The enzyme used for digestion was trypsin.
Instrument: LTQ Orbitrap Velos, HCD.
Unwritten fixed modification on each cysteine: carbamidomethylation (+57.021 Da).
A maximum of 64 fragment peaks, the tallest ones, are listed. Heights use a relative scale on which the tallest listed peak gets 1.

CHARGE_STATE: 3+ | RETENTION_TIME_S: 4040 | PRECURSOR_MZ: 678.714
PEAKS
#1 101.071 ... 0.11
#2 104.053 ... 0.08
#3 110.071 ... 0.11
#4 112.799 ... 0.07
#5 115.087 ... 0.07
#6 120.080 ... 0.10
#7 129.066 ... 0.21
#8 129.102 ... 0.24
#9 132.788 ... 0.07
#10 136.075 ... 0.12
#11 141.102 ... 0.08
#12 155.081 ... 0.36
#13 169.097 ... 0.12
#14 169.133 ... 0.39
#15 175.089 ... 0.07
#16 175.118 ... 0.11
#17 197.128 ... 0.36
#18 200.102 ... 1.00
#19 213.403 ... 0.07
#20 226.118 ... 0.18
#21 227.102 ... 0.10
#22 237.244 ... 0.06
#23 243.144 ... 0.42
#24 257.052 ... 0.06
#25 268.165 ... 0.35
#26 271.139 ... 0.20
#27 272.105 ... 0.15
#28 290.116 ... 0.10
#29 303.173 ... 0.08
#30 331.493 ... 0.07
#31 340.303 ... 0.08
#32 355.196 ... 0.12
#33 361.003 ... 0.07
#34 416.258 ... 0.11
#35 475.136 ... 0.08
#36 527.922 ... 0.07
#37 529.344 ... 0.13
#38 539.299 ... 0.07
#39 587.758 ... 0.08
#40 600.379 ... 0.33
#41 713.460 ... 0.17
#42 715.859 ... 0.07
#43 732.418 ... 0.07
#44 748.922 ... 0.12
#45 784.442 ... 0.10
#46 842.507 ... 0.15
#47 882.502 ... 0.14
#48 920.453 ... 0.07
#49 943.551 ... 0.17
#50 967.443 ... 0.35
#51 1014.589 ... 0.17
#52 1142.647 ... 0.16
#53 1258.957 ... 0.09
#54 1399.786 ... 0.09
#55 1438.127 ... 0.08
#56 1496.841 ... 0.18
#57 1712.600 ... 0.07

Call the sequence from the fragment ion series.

The precursor sits at m/z 678.714 with charge 3+, so the neutral mass is 2033.120 Da.

In the y series, reading runs from the C-terminus and begins at water plus a proton (19.018):
y1 175.118: +156.100 = R
y2 303.173: +128.055 = Q
y3 416.258: +113.085 = L/I
y4 529.344: +113.086 = L/I
y5 600.379: +71.035 = A
y6 713.460: +113.081 = L/I
y7 842.507: +129.047 = E
y8 943.551: +101.044 = T
y9 1014.589: +71.038 = A
y10 1142.647: +128.058 = Q
y12 1399.786: +257.139 = maybe E + K, or R + T; order not shown
y13 1496.841: +97.055 = P
Last y ion to whole peptide (MH+): 537.29 = a gap of unknown composition

Reading the b ions from the N-terminus, with a proton (1.007) as the start:
b? 129.066: +128.059 = maybe Q, or A + G; order not shown
b? 200.102: +71.036 = A
b? 271.139: +71.037 = A

The complement of y 1496.841 lies 267.15 from b 271.139: a gap of unknown composition

Sequence with mass gaps: {128.059}AA{267.15}P{257.139}QATELALLQR. L is written for L/I.

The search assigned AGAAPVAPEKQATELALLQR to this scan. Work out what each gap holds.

128.059 = AG (calculated 128.059)
267.15 = PVA (calculated 267.158)
257.139 = EK (calculated 257.138)
Total: 2033.127 Da calculated, 2033.120 Da from the precursor.

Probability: 0.99
Peak identities:
101.071,a2
129.066,b2
141.102,internal AP-28
169.097,internal AP
169.133,internal PV-28
175.118,y1
197.128,internal PV
200.102,b3
227.102,internal PE
243.144,a4
268.165,internal APV
271.139,b4
303.173,y2
355.196,internal PEK
416.258,y3
529.344,y4
600.379,y5
713.460,y6
748.922,y13^2+
784.442,y14^2+
842.507,y7
882.502,y16^2+
943.551,y8
1014.589,y9
1142.647,y10
1399.786,y12
1496.841,y13